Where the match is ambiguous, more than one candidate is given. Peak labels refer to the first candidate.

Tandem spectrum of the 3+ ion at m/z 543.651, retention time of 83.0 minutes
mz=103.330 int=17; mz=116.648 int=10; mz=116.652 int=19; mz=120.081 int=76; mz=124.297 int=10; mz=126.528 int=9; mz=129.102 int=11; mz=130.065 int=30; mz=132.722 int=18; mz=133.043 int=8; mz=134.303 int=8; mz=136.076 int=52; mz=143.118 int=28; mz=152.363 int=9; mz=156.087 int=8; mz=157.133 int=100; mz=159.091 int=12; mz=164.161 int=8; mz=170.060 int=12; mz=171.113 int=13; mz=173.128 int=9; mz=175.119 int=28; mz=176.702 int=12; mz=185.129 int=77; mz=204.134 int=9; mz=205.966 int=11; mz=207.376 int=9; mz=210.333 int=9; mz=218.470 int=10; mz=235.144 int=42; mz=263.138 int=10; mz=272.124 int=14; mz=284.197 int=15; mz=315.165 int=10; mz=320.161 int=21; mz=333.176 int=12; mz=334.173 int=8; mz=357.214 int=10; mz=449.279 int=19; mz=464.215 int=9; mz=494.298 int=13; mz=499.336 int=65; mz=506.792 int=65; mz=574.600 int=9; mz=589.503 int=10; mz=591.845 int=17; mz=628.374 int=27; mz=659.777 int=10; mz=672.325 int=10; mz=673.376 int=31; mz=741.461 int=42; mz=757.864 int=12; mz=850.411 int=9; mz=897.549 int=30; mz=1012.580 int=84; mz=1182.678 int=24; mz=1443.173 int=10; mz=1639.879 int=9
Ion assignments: {"y1 +R": 175.119, "y4 +PVK": 499.336, "y5 +E": 628.374, "y6 +L": 741.461, "y8 +GV": 897.549, "y8^2": 449.279, "y9 +N(+0.98)": 1012.580, "y9^2": 506.792, "y11 +GI": 1182.678, "y11^2": 591.845, "y12^2 +Y": 673.376, "b2 +AI": 185.129, "b3 +V": 284.197, "a2": 157.133, "internal-GI-28": 143.118, "internal-GI": 171.113, "internal-VY-28": 235.144, "internal-VY": 263.138, "internal-N(+0.98)GV": 272.124, "internal-VYG": 320.161, "internal-YGI": 334.173, "Y immonium": 136.076}
Proposed peptides: {"AIVYGIN(+0.98)GVLEPVKR": "99%"}
PTMs: deamidation on N7
Monoisotopic mass: 1627.9297 Da
Source protein: Stabilin-2 (STAB2, A0A2B4S9A7)
Neutral mass: 1627.931 Da
Residues the ladder does not order: A1-I2, G5-I6, G8-V9, P12-K14

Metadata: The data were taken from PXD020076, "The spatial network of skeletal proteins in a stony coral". The biological material was derived from Stylophora pistillata. Sample details: material: skeleton (cleaned skeletal powder); treatment: BS3 cross-linking; extract: EDTA-soluble skeletal organic matrix. The proteins had been digested by trypsin. Recorded on Q Exactive HF.